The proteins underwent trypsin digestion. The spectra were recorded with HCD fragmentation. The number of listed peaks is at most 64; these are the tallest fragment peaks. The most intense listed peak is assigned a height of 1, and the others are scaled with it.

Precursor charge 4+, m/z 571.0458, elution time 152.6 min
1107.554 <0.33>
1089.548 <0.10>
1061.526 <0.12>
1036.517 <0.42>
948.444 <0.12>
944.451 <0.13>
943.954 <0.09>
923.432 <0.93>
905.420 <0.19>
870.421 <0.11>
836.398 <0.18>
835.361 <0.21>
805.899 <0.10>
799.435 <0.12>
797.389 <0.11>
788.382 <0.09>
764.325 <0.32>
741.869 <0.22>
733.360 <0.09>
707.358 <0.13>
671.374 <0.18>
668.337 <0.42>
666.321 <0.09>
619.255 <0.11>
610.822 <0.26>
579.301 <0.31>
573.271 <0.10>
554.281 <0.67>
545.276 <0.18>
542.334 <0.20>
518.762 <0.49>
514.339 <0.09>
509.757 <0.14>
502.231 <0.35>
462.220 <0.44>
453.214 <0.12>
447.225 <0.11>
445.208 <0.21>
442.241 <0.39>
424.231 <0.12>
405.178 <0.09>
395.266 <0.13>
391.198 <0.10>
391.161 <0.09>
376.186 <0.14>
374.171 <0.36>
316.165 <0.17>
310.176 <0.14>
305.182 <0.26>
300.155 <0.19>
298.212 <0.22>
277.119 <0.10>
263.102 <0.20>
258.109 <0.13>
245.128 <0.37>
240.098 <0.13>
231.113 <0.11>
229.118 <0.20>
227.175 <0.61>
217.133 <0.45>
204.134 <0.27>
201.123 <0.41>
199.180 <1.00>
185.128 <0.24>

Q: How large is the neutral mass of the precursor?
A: That works out to 2280.154 Da: (m/z − 1.00728) × 4.

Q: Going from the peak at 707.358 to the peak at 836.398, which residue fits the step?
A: Gap: 129.040 | Match: glutamate (E) | Residue mass: 129.043

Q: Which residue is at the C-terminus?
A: K = lysine.

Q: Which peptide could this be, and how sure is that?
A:
1) LIAPFEQFDIALSEQHHTGK: 0.99

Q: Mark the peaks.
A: 204.134 y2, 305.182 y3, 442.241 y4, 579.301 y5, 707.358 y6, 836.398 y7, 923.432 y8, 462.220 y8++, 1036.517 y9, 518.762 y9++, 1107.554 y10, 554.281 y10++, 610.822 y11++, 668.337 y12++, 741.869 y13++, 805.899 y14++, 870.421 y15++, 943.954 y16++, 227.175 b2, 298.212 b3, 395.266 b4, 542.334 b5, 671.374 b6, 799.435 b7, 1061.526 b9, 424.231 y4-H2O, 905.420 y8-H2O, 453.214 y8-H2O++, 509.757 y9-H2O++, 1089.548 y10-H2O, 545.276 y10-H2O++, 733.360 y13-NH3++, 797.389 y14-NH3++, 199.180 a2, 514.339 a5, 185.128 internal-IA, 201.123 internal-LS, 217.133 internal-PF-CO, 229.118 internal-DI, 240.098 internal-EQ-H2O, 245.128 internal-PF, 258.109 internal-EQ, 263.102 internal-FD, 277.119 internal-FE, 300.155 internal-DIA, 316.165 internal-APF, 374.171 internal-PFE, 376.186 internal-FDI, 391.161 internal-QFD, 405.178 internal-FEQ, 445.208 internal-APFE, 447.225 internal-FDIA, 502.231 internal-PFEQ, 764.325 internal-PFEQFD, 944.451 y16++ M+1

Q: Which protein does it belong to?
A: 4-hydroxy-tetrahydrodipicolinate reductase (dapB, Q8KBD8), residues 119 to 138.

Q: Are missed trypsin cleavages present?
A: Missed cleavages: none.

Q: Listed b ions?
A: b2, b3, b4, b5, b6, b7 and b9.

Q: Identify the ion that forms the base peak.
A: The peak at m/z 199.180 belongs to a2, i.e. the first 2 residues (LI), charge 1+, minus CO.